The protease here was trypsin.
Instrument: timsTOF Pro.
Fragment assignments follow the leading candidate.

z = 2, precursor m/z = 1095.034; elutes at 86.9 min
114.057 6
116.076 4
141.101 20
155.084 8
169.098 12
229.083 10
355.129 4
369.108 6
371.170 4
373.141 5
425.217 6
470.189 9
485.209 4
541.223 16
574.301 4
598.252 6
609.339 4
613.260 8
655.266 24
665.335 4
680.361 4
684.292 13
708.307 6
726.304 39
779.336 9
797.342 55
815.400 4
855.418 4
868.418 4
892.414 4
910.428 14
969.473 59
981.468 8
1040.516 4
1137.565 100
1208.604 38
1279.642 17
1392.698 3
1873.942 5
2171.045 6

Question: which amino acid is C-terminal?
Arginine, written R.

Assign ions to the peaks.
574.301	y6
815.400	y9
969.473	y11
1040.516	y12
1137.565	y13
1208.604	y14
1279.642	y15
1392.698	y16
1873.942	y23
114.057	b1
229.083	b2
373.141	b4
470.189	b5
541.223	b6
598.252	b7
655.266	b8
726.304	b9
797.342	b10
910.428	b11
981.468	b12
355.129	b4-H2O
708.307	b9-H2O
779.336	b10-H2O
892.414	b11-H2O
141.101	PA-CO internal
169.098	PA internal
425.217	PAGGAA internal

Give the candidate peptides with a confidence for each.
[Acetyl]-ADSGPAGGAALAAPAPGPGSGSTGPR
Confidence in the match: 0.99

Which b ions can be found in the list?
b1, b2, b4, b5, b6, b7, b8, b9, b10, b11 and b12.